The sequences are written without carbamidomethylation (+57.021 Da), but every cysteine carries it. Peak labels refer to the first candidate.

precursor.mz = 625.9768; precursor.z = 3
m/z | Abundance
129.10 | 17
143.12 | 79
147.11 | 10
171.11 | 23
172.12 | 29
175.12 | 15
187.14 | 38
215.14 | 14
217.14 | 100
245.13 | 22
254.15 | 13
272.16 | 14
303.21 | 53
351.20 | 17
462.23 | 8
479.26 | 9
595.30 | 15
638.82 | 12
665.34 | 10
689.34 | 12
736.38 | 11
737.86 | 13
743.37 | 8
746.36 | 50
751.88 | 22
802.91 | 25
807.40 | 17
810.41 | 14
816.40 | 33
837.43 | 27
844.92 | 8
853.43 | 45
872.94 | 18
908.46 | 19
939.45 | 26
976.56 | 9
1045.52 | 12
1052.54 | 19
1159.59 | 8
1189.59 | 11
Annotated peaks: 129.10 is y1-H2O, 147.11 is y1, 217.14 is a2, 245.13 is b2, 351.20 is y3, 462.23 is y4-NH3, 479.26 is y4, 665.34 is y5, 736.38 is y6, 743.37 is y13-NH3^2+, 751.88 is y13^2+, 807.40 is y14-H2O^2+, 816.40 is y14^2+, 837.43 is y7, 872.94 is y15^2+, 908.46 is y8, 1045.52 is y9
Peptide: MLETNKNHATAWQGFK
Certainty: 99%
Not ruled out: n/a
Modified residues: none | Precursor error: -0.6 ppm | Share of listed intensity explained: 40% | Residues the ladder does not order: T4-N7, G14-F15
Probable co-eluting peptide: GITINTSHIEYQTDKR (3+), giving 171.11 is b2, 175.12 is y1, 272.16 is b3, 303.21 is y2, 810.41 is y6, 939.45 is y7, 1052.54 is y8, 1189.59 is y9

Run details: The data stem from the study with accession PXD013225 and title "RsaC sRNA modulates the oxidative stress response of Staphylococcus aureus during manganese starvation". Sample species: Staphylococcus aureus. The study examines how the atypical small RNA RsaC of Staphylococcus aureus controls the oxidative stress response, manganese import and nutritional immunity. Label-free proteomics compared cytoplasmic proteins of tested strains grown for 6 h in BHI or in manganese-depleted (chelex-treated) BHI with or without added MnCl2. Enzymatic digestion was performed using trypsin.